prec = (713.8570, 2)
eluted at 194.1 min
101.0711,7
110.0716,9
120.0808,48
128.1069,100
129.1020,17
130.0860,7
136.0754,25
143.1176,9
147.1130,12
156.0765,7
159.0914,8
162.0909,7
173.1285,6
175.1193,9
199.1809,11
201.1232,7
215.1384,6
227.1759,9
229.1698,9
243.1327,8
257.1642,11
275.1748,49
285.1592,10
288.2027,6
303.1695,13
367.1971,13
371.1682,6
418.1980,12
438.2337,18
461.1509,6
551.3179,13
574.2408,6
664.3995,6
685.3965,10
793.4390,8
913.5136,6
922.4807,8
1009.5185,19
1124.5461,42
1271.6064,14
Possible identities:
1. (ac)-IFDSEEILAGYK | 0.99
Chemical formula: C66H99N13O22 | Calculated mass: 1425.7028 Da | Error: -2.3 ppm | Matched intensity: 79% | Cleavages seen: 10 of 11 | From protein: Asparagine--tRNA ligase, cytoplasmic (NARS1, O43776) | Residues: 479-490 | Measured neutral mass: 1425.699 Da | Order not fixed by the main ion series: G10-Y11
Fragment annotation: 128.11 = a1, 275.17 = a2, 120.08 = imm. F, 1124.55 = y10, 136.08 = imm. Y, 1009.52 = y9, 438.23 = y4, 129.10 = y1-H2O, 1271.61 = y11, 551.32 = y5, 303.17 = b2, 367.20 = y3, 147.11 = y1, 418.20 = b3, 199.18 = internal IL-CO, 285.16 = b2-H2O, 227.18 = internal IL, 243.13 = internal EI, 922.48 = y8, 793.44 = y7, 130.09 = y1-NH3, 664.40 = y6, 215.14 = internal EI-CO, 461.15 = internal DSEE

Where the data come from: Taxonomy: Homo sapiens. Sample details: strain: OVISE; material: cultured cells; genotype: ARID1A mutant with tet-inducible wild-type ARID1A; treatment: vehicle (DMSO); time: 96 h; medium: RPMI 1640 with 10% fetal calf serum. Enzyme: trypsin. The peptide ions were fragmented by HCD.